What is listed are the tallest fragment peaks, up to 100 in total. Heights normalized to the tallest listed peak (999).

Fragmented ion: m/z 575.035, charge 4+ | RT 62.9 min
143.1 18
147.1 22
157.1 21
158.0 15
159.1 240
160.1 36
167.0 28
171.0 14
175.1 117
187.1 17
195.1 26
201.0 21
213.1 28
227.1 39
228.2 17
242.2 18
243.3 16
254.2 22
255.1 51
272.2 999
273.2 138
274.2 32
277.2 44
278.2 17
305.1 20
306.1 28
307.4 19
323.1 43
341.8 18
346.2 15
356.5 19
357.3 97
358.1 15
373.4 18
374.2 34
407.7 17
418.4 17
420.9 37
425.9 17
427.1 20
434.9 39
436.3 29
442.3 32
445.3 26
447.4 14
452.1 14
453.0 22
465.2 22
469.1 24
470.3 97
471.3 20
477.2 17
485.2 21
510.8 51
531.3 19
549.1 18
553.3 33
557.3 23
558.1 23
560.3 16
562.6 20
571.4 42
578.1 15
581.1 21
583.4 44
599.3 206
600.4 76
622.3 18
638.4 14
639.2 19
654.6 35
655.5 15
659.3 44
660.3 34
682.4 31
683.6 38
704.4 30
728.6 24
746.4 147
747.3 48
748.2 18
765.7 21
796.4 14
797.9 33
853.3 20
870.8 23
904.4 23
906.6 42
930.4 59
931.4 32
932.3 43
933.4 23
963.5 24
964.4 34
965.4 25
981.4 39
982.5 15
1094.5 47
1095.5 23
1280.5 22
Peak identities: {"y1": 175.1, "y2": 272.2, "y5": 557.3, "y6": 704.4, "y8": 930.4, "b3": 357.3, "b4": 470.3, "b5": 599.3, "b6": 746.4, "b15(2+)": 906.6, "y2-18": 254.2, "y2-17": 255.1, "a5": 571.4, "imm W": 159.1, "b3 13C": 358.1, "b4 13C": 471.3, "b5 13C": 600.4, "b6 13C": 747.3, "y8 13C": 931.4}
Peptide call: RAELEM(+15.99)WLQGHPEFAVDPR (99%)
Modifications: oxidation on M6; Formula: C102H153N29O30S; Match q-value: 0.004; From protein: Chromodomain-helicase-DNA-binding protein 8 (CHD8, Q9HCK8); Organism: Homo sapiens

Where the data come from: The sample is from Homo sapiens. Recorded for this sample: strain: iPSC-derived neural progenitor line GM8330-8; material: nuclear fraction; treatment: CHD8 immunoprecipitation (antibody NB100-60418, C-terminal); extract: co-immunoprecipitate, in-gel trypsin digest. Proteins were subjected to digestion with trypsin. Data were collected with HCD fragmentation on Orbitrap Fusion. Expect fragment mass errors of up to 0.5 m/z.